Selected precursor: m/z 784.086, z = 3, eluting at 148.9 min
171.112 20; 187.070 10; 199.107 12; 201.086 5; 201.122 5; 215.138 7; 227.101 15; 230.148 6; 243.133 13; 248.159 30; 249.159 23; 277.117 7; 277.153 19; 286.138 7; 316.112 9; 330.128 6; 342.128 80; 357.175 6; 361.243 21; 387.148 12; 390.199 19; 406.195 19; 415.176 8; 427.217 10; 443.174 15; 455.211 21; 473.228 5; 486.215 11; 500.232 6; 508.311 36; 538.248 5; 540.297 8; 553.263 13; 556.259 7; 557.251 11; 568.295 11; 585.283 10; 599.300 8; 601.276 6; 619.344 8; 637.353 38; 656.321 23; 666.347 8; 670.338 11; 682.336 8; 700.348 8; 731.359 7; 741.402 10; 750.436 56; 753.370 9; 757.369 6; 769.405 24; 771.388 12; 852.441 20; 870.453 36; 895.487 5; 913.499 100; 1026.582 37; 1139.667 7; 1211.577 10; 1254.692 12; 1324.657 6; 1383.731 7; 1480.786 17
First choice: AVVGEEALTPEDLLYLEFLTK
Certainty: 0.99
Formula: C109H172N22O35
Cleavages seen: 15 of 20
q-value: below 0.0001
Source protein: Vacuolar proton pump subunit B (MEDL_8795, A0A8S3QEM3)
Species: Mytilus edulis
Order taken from the database: A1-V2, V3-E6, T20-K21
Identified fragments: 248.159: y2, 361.243: y3, 508.311: y4, 637.353: y5, 750.436: y6, 913.499: y7, 1026.582: y8, 1139.667: y9, 1254.692: y10, 1383.731: y11, 1480.786: y12, 171.112: b2, 585.283: b6, 656.321: b7, 769.405: b8, 870.453: b9, 1211.577: b12, 1324.657: b13, 230.148: y2-H2O, 619.344: y5-H2O, 895.487: y7-H2O, 852.441: b9-H2O, 187.070: int GE, 199.107: int TP, 201.086: int EA, 215.138: int LT, 227.101: int PE, 243.133: int LE, 249.159: int LY-CO, 277.117: int EF, 277.153: int LY, 286.138: int VGE, 316.112: int GEE, 330.128: int EEA, 342.128: int PED, 387.148: int GEEA, 390.199: int LEF, 406.195: int YLE, 443.174: int TPED, 455.211: int PEDL, 553.263: int YLEF, 568.295: int PEDLL, 731.359: int PEDLLY

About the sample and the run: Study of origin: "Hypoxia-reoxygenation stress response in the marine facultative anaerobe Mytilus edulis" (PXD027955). The sample material stems from Mytilus edulis. Conditions of this sample: material: digestive gland mitochondria; extract: phosphoprotein enrichment; treatment: hypoxia-reoxygenation (10 min anoxia, 15 min reoxygenation). Protein cleavage by trypsin. Instrument = Q Exactive.